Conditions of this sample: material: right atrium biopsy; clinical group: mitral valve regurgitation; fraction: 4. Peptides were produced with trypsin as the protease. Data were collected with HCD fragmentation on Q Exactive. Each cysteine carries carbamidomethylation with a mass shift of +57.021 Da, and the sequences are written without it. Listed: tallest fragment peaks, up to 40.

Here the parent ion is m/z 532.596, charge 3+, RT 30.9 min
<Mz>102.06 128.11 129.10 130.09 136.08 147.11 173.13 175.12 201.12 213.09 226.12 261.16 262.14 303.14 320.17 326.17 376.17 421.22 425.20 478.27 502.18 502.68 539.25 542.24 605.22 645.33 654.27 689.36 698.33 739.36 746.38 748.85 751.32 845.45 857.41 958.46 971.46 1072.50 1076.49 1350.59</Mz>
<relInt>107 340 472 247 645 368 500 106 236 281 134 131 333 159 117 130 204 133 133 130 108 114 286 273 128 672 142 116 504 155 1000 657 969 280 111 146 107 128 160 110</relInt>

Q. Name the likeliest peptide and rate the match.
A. VTYRPLDPDNYDK - 99%

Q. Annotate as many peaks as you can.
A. y_1 = 147.11 | y_2 = 262.14 | y_3 = 425.20 | y_4 = 539.25 | y_5 = 654.27 | y_6 = 751.32 | y_6^2+ = 376.17 | y_9 = 1076.49 | y_11^2+ = 698.33 | y_12^2+ = 748.85 | b_2 = 201.12 | b_7 = 845.45 | y_1-18 = 129.10 | y_1-17 = 130.09 | a_2 = 173.13 | internal-DP = 213.09 | internal-YR = 320.17 | internal-PLD = 326.17 | internal-TYR = 421.22 | internal-PDNYD = 605.22 | imm. Y = 136.08

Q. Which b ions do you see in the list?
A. b2 and b7.

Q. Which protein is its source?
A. 6-phosphofructo-2-kinase/fructose-2,6-bisphosphatase 2 (PFKFB2, O60825), residues 199 to 211.

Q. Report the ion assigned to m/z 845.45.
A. The annotation at m/z 845.45 is b_7, which stands for the first 7 residues (VTYRPLD), charge 1+.

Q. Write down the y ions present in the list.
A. y1, y2, y3, y4, y5, y6, y9, y11 and y12.